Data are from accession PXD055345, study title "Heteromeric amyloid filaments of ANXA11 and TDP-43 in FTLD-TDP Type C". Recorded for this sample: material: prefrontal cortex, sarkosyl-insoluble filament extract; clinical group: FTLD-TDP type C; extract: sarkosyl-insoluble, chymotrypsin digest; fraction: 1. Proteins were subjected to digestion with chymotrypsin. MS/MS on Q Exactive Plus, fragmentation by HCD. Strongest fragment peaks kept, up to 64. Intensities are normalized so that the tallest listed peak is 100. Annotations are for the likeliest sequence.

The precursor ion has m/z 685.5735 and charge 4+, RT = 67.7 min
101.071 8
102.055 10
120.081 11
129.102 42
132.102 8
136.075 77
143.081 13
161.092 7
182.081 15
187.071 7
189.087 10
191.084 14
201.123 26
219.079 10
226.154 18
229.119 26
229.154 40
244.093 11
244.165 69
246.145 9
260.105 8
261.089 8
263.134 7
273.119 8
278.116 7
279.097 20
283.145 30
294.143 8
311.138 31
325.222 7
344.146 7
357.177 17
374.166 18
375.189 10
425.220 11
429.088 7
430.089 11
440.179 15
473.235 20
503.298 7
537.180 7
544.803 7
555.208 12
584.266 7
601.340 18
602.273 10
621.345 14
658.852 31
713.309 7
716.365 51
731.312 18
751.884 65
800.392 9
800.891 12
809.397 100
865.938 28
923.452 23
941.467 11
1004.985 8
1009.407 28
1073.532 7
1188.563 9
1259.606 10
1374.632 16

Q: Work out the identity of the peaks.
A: y2 = 244.165, y4 = 503.298, y10++ = 601.340, y11++ = 658.852, y12++ = 716.365, y13++ = 751.884, y14++ = 809.397, y15++ = 865.938, y16++ = 923.452, y17++ = 1004.985, b2 = 189.087, b4 = 374.166, b5 = 473.235, b6 = 602.273, b7 = 731.312, b9 = 1009.407, y1-H2O = 129.102, y2-H2O = 226.154, y14-H2O++ = 800.392, y14-NH3++ = 800.891, b6-H2O = 584.266, b7-H2O = 713.309, a2 = 161.092, internal DA = 187.071, internal VE-CO = 201.123, internal VE = 229.119, internal EM = 261.089, internal SGQ = 273.119, internal YD = 279.097, internal DLD = 344.146, internal QVE = 357.177, internal EEYD = 537.180, imm Q = 101.071, imm E = 102.055, imm Y = 136.075

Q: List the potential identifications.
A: {"TSGQVEEYDLDADDINSRVEMKPK": 0.99}

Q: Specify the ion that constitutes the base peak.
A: The peak at m/z 809.397 belongs to y14++, i.e. the last 14 residues (DADDINSRVEMKPK), charge 2+.

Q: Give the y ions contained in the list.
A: y2, y4, y10, y11, y12, y13, y14, y15, y16 and y17.